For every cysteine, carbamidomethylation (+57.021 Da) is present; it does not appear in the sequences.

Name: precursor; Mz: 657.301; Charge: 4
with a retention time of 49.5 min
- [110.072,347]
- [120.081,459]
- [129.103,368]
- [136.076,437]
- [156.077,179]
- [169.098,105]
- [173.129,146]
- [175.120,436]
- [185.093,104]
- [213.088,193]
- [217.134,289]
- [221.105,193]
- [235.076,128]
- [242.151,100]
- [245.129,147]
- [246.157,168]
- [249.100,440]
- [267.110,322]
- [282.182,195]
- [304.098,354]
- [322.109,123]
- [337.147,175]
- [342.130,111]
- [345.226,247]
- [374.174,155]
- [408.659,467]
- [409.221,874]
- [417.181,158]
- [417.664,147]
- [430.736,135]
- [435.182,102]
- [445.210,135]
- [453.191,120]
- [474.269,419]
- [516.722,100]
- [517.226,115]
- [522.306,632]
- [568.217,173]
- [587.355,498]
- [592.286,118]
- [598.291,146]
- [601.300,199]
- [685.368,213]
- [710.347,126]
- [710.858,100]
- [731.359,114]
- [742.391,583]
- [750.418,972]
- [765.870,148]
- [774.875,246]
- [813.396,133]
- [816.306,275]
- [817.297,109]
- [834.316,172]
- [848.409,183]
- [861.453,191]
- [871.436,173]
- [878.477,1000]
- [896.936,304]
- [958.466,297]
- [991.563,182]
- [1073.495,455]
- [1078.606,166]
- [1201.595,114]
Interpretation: [Acetyl]-EHWSHDPFEAFKDSEGYIYAR (0.99)
Mods: acetylation on the N-terminus
Intensity explained: 52%
Source protein: Aminoacylase-1 (ACY1, Q03154)
Fragment matches: 175.120 = y1 +R, 246.157 = y2 +A, 409.221 = y3 +Y, 522.306 = y4 +I, 685.368 = y5 +Y, 742.391 = y6 +G, 871.436 = y7 +E, 958.466 = y8 +S, 1073.495 = y9 +D, 1201.595 = y10 +K, 601.300 = y10^2, 710.347 = y12^2 +AF, 774.875 = y13^2 +E, 848.409 = y14^2 +F, 896.936 = y15^2 +P, 598.291 = y15^3, 834.316 = b6, 417.664 = b6^2, 765.870 = y13-H2O^2, 816.306 = b6-H2O, 408.659 = b6-H2O^2, 185.093 = internal DP-CO, 213.088 = internal DP, 217.134 = internal PF-CO, 245.129 = internal PF, 374.174 = internal PFE, 445.210 = internal PFEA, 110.072 = Imm-H, 120.081 = Imm-F, 136.076 = Imm-Y

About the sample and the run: Sample from Homo sapiens. Protein digestion was performed with trypsin. For these spectra the fragmentation method was HCD.